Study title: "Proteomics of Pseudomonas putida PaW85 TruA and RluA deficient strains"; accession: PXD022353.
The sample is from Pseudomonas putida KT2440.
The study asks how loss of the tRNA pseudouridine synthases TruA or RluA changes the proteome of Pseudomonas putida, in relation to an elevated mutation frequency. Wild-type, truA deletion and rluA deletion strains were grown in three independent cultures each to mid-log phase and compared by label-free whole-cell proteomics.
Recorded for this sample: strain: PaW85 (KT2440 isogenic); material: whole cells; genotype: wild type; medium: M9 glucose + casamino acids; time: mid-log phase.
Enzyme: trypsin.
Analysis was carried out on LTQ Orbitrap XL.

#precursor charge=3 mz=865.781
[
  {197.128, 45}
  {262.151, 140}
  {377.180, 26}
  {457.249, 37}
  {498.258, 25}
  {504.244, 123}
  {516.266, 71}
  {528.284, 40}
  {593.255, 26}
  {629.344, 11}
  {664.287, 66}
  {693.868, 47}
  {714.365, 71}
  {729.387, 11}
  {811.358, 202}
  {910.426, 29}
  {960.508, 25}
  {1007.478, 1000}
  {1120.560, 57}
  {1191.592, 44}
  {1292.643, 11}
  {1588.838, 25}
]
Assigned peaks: 1007.48 -> y9, 811.36 -> y7, 262.15 -> y2, 504.24 -> y9^2, 516.27 -> b5, 664.29 -> y6, 1120.56 -> y10, 693.87 -> b13-H2O^2, 197.13 -> int(PV), 1191.59 -> y11, 910.43 -> y8, 377.18 -> y3, 593.26 -> y5, 1588.84 -> b15, 498.26 -> b5-H2O, 729.39 -> b14-H2O^2, 1292.64 -> y12, 629.34 -> b6
Peptide call: ISDTVLKVGDQFTALPVFATDDSR (confidence 0.99)
PTMs: none
Matched intensity: 92%
Protein match: Basic-amino-acid specific porin OprD (oprD, Q88NK1)
Observed mass: 2594.321 Da